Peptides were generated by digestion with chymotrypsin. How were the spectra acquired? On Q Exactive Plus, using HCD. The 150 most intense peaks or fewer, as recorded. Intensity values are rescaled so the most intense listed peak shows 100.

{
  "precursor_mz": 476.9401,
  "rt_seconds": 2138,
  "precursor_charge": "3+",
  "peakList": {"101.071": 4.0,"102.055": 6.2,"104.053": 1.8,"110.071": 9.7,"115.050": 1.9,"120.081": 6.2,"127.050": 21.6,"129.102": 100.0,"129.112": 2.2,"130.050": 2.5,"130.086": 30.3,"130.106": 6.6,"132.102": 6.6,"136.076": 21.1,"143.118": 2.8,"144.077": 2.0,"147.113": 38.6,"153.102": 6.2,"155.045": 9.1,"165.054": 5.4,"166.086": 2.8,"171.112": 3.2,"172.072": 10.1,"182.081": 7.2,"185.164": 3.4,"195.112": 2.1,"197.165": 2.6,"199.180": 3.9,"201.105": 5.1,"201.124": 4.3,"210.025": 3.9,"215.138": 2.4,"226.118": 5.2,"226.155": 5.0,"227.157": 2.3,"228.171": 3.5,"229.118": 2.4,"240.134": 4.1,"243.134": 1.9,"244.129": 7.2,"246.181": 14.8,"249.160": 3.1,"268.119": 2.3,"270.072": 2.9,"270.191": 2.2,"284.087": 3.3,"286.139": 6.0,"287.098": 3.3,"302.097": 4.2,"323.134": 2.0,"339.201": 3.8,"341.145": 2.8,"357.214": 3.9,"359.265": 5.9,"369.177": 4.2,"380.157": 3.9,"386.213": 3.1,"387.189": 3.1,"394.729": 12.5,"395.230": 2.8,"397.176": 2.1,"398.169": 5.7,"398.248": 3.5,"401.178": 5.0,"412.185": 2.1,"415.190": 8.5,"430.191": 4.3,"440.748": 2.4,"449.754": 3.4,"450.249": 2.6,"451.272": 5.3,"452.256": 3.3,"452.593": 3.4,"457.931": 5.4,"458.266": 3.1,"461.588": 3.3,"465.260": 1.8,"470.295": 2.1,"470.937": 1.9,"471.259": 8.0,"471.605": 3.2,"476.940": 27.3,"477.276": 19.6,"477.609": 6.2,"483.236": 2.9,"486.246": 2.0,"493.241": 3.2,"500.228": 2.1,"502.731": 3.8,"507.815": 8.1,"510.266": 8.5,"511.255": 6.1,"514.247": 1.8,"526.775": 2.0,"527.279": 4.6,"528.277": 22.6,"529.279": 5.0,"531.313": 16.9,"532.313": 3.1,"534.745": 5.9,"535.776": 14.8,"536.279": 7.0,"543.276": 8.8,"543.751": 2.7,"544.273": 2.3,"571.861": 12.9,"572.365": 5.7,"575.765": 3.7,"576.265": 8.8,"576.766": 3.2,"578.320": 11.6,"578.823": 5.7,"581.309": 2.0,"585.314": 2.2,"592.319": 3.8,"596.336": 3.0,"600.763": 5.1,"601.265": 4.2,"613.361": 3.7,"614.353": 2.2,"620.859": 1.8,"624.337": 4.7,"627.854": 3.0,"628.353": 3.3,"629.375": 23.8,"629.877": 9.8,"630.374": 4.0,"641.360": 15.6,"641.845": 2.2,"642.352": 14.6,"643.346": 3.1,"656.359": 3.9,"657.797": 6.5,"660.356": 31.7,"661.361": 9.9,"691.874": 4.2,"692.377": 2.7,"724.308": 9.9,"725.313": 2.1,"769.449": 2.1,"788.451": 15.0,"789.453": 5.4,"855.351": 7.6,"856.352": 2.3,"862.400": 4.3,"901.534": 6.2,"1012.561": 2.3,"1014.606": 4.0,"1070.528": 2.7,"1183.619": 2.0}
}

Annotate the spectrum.
102.055 immonium E
129.102 y1-H2O
130.086 y1-NH3
144.077 a2
147.113 y1
155.045 b2-NH3
172.072 b2
201.124 int(DI-CO)
228.171 y2-H2O
229.118 int(DI)
244.129 int(DK)
246.181 y2
270.072 b3-NH3
284.087 int(EGD-H2O)
286.139 int(GDI)
287.098 b3
302.097 int(EGD)
357.214 int(DKL)
359.265 y3
386.213 y7-NH3++
394.729 y7++
395.230 y7++ 13C
398.169 b4-NH3
415.190 b4
430.191 int(KEGD)
440.748 b8-H2O++
449.754 b8++
451.272 y8++
457.931 y12+++
458.266 y12+++ 13C
470.295 int(DKLI)
470.937 prec-H2O+++
471.259 prec-NH3+++
476.940 prec+++
477.276 prec+++ 13C
477.609 prec+++ 13C2
507.815 y9++
510.266 b5-H2O
511.255 b5-NH3
526.775 b10-H2O++
528.277 b5
529.279 b5 13C
531.313 y5
532.313 y5 13C
535.776 b10++
536.279 b10++ 13C
571.861 y10++
572.365 y10++ 13C
592.319 b11++
620.859 y11-NH3++
624.337 b6-NH3
629.375 y11++
629.877 y11++ 13C
630.374 y11++ 13C2
641.360 b6
660.356 y6
661.361 y6 13C
769.449 b7
788.451 y7
789.453 y7 13C
901.534 y8

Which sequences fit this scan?
1) GNDKLIKEGDIVK - 99%